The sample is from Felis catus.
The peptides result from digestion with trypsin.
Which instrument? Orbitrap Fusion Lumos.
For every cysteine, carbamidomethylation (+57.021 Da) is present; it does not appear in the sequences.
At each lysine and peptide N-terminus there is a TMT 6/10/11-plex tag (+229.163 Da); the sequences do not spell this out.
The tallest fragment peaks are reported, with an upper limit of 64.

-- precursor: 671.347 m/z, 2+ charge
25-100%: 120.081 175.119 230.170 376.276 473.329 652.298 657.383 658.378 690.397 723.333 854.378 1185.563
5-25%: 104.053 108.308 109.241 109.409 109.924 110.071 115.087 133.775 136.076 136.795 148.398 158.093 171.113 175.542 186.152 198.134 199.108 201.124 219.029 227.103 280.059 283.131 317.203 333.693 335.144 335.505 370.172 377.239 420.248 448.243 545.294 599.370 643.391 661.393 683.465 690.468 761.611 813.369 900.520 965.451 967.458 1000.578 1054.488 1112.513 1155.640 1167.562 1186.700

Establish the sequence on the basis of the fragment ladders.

With m/z 671.347 and charge 2+, the precursor has a neutral mass of 1340.679 Da.

y series from the C-terminal end, starting value H2O + H+ (19.018):
y1 175.119: +156.101 = R
y(n) 690.397: +515.278 = a stretch of undetermined residues
y(n) 965.451: +275.054 = a mass that would fit C(+57.02) + D
What remains between the final y ion and the whole peptide (MH+)? 376.24 = F with the terminal +229.16

We read the b series from the N-terminus, starting from a proton (1.007):
b1 377.239: +376.232 = F with the terminal +229.16
b3 652.298: +275.059 = a mass that would fit C(+57.02) + D
b4 723.333: +71.035 = A
b5 854.378: +131.045 = M
b6 967.458: +113.080 = L/I
b7 1054.488: +87.030 = S
What remains between the final b ion and the whole peptide (MH+, less water)? 269.19 = a mass that would fit L/I + R

Between the cleavages of b 1054.488 and y 175.119, by the precursor mass: 113.09 = L/I

Sequence with mass gaps: F[275.059]AMLSLR. L stands for leucine or isoleucine, which have the same mass.

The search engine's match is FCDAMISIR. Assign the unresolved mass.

C[Carbamidomethyl]D weighs 275.058, for the gap of 275.059.
Whole peptide: calculated 1340.678 Da, measured 1340.679.

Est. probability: 99%
Fragment matches: M immonium 104.053, F immonium 120.081, y1-NH3 158.093, y1 175.119, cleaved tag 230.170, b1 377.239, b3 652.298, y6 690.397, b4 723.333, b5 854.378, y8 965.451, b6 967.458, b7 1054.488